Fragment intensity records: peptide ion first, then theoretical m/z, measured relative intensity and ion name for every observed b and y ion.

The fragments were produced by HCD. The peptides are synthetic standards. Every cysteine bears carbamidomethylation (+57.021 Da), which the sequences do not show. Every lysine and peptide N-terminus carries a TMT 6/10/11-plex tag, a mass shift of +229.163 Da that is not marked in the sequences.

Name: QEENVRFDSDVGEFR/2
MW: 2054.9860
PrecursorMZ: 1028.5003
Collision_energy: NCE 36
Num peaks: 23
175.119 41 y1+
322.187 62 y2+
358.229 16 b1+
487.271 11 b2+
508.251 7 y4+
607.320 100 y5+
616.314 12 b3+
624.315 11 b8++
720.847 9 y12++
722.347 4 y6+
725.344 19 b10++
730.357 12 b4+
785.368 4 y13++
803.389 2 b12++
809.379 44 y7+
829.425 7 b5+
867.910 5 b13++
924.406 4 y8+
941.444 6 b14++
985.526 6 b6+
1071.474 4 y9+
1247.622 19 b8+
1449.681 8 b10+

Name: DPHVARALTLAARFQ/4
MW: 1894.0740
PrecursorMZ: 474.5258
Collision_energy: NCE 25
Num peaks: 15
290.158 2 b3++
345.197 73 b1+
397.566 1 b9+++
485.284 14 y13+++
517.635 100 y14+++
521.283 5 y4+
573.841 1 y10++
592.320 7 y5+
595.846 4 b9++
609.359 7 y11++
652.388 2 b10++
658.893 21 y12++
705.404 2 y6+
727.423 4 y13++
806.452 1 y7+

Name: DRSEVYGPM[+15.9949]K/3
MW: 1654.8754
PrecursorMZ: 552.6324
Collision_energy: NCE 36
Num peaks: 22
251.153 12 b2++
294.669 8 b3++
310.686 75 y3++
339.196 42 y4++
345.197 50 b1+
359.190 100 b4++
376.276 58 y1+
408.724 38 b5++
420.728 12 y5++
490.256 62 b6++
518.767 79 b7++
523.311 25 y2+
567.293 17 b8++
620.364 17 y3+
640.811 4 b9++
656.350 4 y9++
677.385 25 y4+
717.373 54 b4+
816.441 12 b5+
840.449 8 y5+
979.505 17 b6+
1036.526 17 b7+

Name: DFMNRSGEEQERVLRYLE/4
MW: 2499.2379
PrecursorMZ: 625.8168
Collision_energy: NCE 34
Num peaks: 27
148.060 40 y1+
261.145 12 y2+
345.197 70 b1+
447.229 38 b5++
474.785 32 y7++
490.745 8 b6++
492.266 68 b2+
519.255 5 b7++
570.269 38 b12+++
580.309 10 y4+
583.777 54 b8++
603.336 52 y9++
623.306 39 b3+
640.986 18 b14+++
648.298 77 b9++
667.857 42 y10++
670.334 6 y16+++
693.020 8 b15+++
693.393 29 y5+
712.327 26 b10++
719.357 100 y17+++
732.378 68 y11++
737.349 10 b4+
760.889 52 y12++
776.849 21 b11++
792.461 33 y6+
804.405 74 y13++

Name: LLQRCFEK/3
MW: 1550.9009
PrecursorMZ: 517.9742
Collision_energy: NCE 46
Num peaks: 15
343.254 100 b1+
370.753 11 b4++
376.276 57 y1+
450.768 5 b5++
456.338 81 b2+
484.763 3 y5++
505.318 54 y2+
548.792 3 y6++
584.397 36 b3+
588.823 4 b7++
605.334 9 y7++
652.387 32 y3+
740.498 3 b4+
812.417 24 y4+
1176.640 2 b7+

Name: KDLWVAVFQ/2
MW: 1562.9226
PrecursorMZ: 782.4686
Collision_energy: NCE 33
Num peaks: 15
147.076 12 y1+
294.145 23 y2+
393.213 1 y3+
464.250 1 y4+
501.313 15 b4++
550.847 33 b5++
586.366 100 b6++
635.900 69 b7++
702.455 3 b2+
709.434 14 b8++
815.539 2 b3+
1001.618 3 b4+
1100.687 4 b5+
1171.724 7 b6+
1270.792 5 b7+